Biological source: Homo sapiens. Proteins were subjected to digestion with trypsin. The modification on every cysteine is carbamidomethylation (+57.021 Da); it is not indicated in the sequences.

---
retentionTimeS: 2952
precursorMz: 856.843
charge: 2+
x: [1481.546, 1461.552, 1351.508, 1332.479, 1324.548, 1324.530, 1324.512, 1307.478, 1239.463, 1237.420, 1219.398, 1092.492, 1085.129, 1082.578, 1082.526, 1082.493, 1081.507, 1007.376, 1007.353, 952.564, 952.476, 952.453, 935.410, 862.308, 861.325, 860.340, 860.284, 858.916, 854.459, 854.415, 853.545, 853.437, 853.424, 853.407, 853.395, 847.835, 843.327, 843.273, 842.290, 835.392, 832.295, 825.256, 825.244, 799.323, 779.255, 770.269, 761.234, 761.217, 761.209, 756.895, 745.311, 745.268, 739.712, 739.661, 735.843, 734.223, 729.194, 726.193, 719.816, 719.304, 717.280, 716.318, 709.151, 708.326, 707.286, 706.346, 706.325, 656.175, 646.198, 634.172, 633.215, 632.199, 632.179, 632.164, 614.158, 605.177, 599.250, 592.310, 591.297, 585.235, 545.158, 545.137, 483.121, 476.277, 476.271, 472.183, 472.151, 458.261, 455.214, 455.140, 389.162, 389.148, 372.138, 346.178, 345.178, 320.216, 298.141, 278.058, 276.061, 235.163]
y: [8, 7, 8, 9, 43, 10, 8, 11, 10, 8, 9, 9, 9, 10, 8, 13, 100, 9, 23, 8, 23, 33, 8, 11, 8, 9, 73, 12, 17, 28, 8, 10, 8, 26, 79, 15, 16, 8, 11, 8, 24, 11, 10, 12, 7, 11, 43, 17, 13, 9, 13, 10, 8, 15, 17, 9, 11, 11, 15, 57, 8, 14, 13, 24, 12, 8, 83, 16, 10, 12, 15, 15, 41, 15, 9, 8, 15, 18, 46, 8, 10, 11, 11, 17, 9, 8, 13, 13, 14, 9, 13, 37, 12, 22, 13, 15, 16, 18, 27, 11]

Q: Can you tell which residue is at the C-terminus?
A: K, that is, lysine.

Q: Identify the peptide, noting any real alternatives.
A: DCLY[+79.9663]EVFDDLESK
Probability correct: 99%

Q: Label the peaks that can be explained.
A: y9 (1081.507) | y6 (706.325) | y7 (853.395) | b6 (860.284) | y11²⁺ (719.304) | y5 (591.297) | b4 (632.179) | b3 (389.148) | y8 (952.453) | b2 (276.061) | a6 (832.295) | b7 (1007.353) | b5 (761.217) | precursor-H2O²⁺ (847.835) | y4-H2O (458.261) | y3-H2O (345.178) | y12²⁺ (799.323) | b6-H2O (842.290) | y10 (1324.530) | b9-H2O (1219.398) | b4-H2O (614.158) | y4 (476.271) | b10-H2O (1332.479) | y7-H2O (835.392) | b9 (1237.420) | b11-H2O (1461.552)

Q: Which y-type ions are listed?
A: y4, y5, y6, y7, y8, y9, y10, y11 and y12.

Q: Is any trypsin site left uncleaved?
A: Missed sites: 0.